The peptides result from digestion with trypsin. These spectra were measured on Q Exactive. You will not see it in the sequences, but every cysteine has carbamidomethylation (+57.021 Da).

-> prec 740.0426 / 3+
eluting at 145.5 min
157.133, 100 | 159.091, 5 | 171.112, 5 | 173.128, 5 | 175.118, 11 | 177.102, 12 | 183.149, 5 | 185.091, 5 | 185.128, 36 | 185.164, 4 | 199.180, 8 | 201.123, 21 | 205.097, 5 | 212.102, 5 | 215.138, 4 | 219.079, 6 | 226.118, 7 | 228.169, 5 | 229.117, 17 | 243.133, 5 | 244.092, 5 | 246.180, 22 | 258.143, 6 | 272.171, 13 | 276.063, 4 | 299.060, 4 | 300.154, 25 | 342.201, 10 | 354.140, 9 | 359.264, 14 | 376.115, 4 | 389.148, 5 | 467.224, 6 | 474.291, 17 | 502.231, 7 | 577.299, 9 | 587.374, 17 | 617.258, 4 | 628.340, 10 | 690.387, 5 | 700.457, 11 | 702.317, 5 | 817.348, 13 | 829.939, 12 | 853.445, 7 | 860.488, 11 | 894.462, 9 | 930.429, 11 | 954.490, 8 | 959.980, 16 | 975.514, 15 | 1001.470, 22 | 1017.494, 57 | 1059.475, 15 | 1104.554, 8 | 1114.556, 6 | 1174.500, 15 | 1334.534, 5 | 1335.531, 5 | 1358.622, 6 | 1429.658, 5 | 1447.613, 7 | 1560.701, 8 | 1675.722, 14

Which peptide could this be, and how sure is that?
1. ALDMELRGDIEDCLIDIVK, probability 99%

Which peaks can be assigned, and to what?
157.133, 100 a2 | 159.091, 5 none | 171.112, 5 none | 173.128, 5 none | 175.118, 11 none | 177.102, 12 none | 183.149, 5 none | 185.091, 5 none | 185.128, 36 b2 | 185.164, 4 none | 199.180, 8 none | 201.123, 21 internal LD-CO | 205.097, 5 none | 212.102, 5 none | 215.138, 4 internal EL-CO | 219.079, 6 none | 226.118, 7 none | 228.169, 5 y2-H2O | 229.117, 17 internal LD | 243.133, 5 internal EL | 244.092, 5 none | 246.180, 22 y2 | 258.143, 6 none | 272.171, 13 none | 276.063, 4 internal DC | 299.060, 4 none | 300.154, 25 b3 | 342.201, 10 internal LID | 354.140, 9 none | 359.264, 14 y3 | 376.115, 4 internal DME | 389.148, 5 internal DCL | 467.224, 6 none | 474.291, 17 y4 | 502.231, 7 internal DCLI | 577.299, 9 none | 587.374, 17 y5 | 617.258, 4 none | 628.340, 10 none | 690.387, 5 none | 700.457, 11 y6 | 702.317, 5 none | 817.348, 13 none | 829.939, 12 y14(2+) | 853.445, 7 none | 860.488, 11 y7 | 894.462, 9 y15(2+) | 930.429, 11 b16(2+) | 954.490, 8 none | 959.980, 16 y16(2+) | 975.514, 15 y8 | 1001.470, 22 b9 | 1017.494, 57 y17(2+) | 1059.475, 15 none | 1104.554, 8 y9 | 1114.556, 6 b10 | 1174.500, 15 none | 1334.534, 5 none | 1335.531, 5 none | 1358.622, 6 b12 | 1429.658, 5 none | 1447.613, 7 none | 1560.701, 8 none | 1675.722, 14 none
Probable second peptide in the scan: GFFDPNTEENLTYLGLMEK/3 at m/z 740.02, with 205.10 [b2], 577.30 [y5], 690.39 [y6], 853.45 [y7], 954.49 [y8]